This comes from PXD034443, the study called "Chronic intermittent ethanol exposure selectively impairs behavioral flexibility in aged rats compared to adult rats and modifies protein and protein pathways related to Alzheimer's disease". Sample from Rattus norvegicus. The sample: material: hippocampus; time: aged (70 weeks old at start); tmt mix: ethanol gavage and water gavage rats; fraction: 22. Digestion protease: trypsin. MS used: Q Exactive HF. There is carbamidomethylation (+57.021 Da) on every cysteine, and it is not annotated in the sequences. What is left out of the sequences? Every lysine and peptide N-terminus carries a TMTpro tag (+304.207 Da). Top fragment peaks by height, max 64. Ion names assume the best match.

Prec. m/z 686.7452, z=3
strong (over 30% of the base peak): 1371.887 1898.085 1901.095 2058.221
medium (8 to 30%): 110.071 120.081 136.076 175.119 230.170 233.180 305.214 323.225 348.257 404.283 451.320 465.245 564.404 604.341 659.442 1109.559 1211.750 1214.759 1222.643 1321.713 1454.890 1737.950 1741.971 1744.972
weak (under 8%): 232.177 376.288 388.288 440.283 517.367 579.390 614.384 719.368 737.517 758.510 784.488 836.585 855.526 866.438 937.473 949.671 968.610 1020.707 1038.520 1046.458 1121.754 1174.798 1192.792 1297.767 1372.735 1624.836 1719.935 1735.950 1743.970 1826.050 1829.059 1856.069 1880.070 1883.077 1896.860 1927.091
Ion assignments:
y1 +R: 175.119
y6: 604.341
y7 +D: 719.368
y8 +F: 866.438
y9 +A: 937.473
y10 +T: 1038.520
y11 +A: 1109.559
y12 +L: 1222.643
y13 +V: 1321.713
b1 +K: 737.517
b2 +V: 836.585
b3 +L: 949.671
b4 +A: 1020.707
b5 +T: 1121.754
b6 +A: 1192.792
b8 +FD: 1454.890
p: 2058.221
imm(F): 120.081
tag ion: 305.214
Ranking:
1. KVLATAFDTTLGGR (secure, 99%)
Chemical formula: C80[13C]14H158N20[15N]4O26
Share of listed intensity explained: 29%
Backbone bonds with an ion: 9 of 13
Protein's organism: Rattus norvegicus
Precursor neutral mass: 2057.214 Da
Cleavage: one end was not made by the enzyme
Stretches of unproven order: T9-G13